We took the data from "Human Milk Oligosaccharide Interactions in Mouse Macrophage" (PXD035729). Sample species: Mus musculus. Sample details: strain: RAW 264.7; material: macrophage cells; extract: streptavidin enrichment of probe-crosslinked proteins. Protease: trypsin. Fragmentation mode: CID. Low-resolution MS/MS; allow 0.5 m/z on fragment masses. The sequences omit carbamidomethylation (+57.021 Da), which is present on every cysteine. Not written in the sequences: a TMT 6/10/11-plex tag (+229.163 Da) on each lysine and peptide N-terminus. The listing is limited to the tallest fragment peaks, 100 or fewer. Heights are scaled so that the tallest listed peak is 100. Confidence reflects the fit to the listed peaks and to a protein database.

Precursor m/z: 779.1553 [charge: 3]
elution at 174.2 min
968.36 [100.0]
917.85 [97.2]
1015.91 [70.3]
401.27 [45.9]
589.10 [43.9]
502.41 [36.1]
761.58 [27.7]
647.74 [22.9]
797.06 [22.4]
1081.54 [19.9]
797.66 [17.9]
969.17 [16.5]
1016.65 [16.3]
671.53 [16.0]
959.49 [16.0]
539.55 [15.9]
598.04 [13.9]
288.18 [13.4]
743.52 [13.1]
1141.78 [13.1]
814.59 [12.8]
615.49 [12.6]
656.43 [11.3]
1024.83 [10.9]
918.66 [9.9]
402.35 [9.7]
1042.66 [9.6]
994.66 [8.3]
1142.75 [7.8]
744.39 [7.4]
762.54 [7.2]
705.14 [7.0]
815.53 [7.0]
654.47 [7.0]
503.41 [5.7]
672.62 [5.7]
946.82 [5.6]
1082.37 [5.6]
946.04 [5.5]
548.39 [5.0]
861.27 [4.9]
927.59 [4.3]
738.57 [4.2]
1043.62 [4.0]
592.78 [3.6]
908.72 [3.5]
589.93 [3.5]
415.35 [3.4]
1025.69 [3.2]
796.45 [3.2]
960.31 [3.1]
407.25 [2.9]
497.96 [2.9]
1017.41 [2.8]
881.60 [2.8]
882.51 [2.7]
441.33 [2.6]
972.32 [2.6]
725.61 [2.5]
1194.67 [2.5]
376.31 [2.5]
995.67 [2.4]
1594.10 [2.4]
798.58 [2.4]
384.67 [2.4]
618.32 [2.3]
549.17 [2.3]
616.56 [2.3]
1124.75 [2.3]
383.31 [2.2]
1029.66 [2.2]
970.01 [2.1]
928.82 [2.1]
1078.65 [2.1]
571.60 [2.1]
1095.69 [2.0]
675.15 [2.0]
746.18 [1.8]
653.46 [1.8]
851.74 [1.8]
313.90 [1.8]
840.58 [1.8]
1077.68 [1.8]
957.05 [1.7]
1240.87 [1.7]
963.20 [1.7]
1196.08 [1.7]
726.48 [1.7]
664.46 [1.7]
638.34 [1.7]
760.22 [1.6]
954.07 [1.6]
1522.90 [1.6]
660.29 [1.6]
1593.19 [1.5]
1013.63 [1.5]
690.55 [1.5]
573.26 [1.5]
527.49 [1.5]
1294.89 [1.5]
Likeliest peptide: TINIPLLTVVDLAQLTLLR (99%)
Formula: C105[13C]4H192N25[15N]O29 | Monoisotopic mass: 2334.4453 Da | Matched intensity: 76% | Cleavages seen: 15 of 18 | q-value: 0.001 | Protein's organism: Mus musculus | Neutral mass: 2334.444 Da
Peak annotations: 288.18 = y2 | 383.31 = y3-H2O | 401.27 = y3 | 402.35 = y3 isotope | 502.41 = y4 | 503.41 = y4 isotope | 571.60 = y10++ | 589.10 = b9-H2O++ | 598.04 = b9++ | 615.49 = y5 | 616.56 = y5 isotope | 647.74 = b10++ | 654.47 = b4-NH3 | 671.53 = b4 | 672.62 = b4 isotope | 705.14 = b11++ | 725.61 = y6-H2O | 743.52 = y6 | 744.39 = y6 isotope | 761.58 = b12++ | 797.06 = b13++ | 814.59 = y7 | 815.53 = y7 isotope | 861.27 = b14++ | 881.60 = b6 | 908.72 = b15-H2O++ | 917.85 = b15++ | 927.59 = y8 | 946.82 = y17++ | 968.36 = b16++ | 994.66 = b7 | 995.67 = b7 isotope | 1015.91 = b17-H2O++ | 1024.83 = b17++ | 1042.66 = y9 | 1043.62 = y9 isotope | 1078.65 = b8-NH3 | 1081.54 = b18++ | 1095.69 = b8 | 1124.75 = y10-NH3 | 1141.78 = y10 | 1142.75 = y10 isotope | 1240.87 = y11